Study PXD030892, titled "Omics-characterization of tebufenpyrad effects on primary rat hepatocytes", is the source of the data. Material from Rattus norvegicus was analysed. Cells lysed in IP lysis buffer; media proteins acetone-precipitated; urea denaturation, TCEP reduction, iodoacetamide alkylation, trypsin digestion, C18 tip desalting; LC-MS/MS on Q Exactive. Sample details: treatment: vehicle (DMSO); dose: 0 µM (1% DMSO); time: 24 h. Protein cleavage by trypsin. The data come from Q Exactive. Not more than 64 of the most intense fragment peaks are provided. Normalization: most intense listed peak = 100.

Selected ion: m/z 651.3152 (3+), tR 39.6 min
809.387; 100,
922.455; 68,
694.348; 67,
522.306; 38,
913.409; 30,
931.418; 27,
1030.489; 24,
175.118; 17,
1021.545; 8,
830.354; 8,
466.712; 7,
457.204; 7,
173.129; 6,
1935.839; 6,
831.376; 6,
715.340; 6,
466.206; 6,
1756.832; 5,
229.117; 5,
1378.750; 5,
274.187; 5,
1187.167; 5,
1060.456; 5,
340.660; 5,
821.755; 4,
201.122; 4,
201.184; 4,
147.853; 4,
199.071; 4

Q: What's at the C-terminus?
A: Arginine (R).

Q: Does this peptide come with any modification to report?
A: None.

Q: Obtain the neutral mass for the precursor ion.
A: Result 1950.924 Da; calc: (m/z − 1.00728) × 3.

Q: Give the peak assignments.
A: [(175.118, "y1"), (274.187, "y2"), (522.306, "y4"), (694.348, "y6"), (809.387, "y7"), (922.455, "y8"), (1021.545, "y9"), (715.340, "b6"), (830.354, "b7"), (931.418, "b8"), (466.206, "b8^2+"), (1030.489, "b9"), (913.409, "b8-H2O"), (457.204, "b8-H2O^2+"), (831.376, "b15-NH3^2+"), (173.129, "internal TV-CO"), (201.122, "internal TV"), (229.117, "internal LD")]

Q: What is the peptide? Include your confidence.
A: KSQNEQDTVLDGDFTVR (near certain)

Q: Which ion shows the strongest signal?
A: The peak at m/z 809.387 is assigned to y7, which represents the last 7 residues (DGDFTVR), charge 1+.

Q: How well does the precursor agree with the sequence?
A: The computed m/z is 651.3167; the error is therefore -2.3 ppm.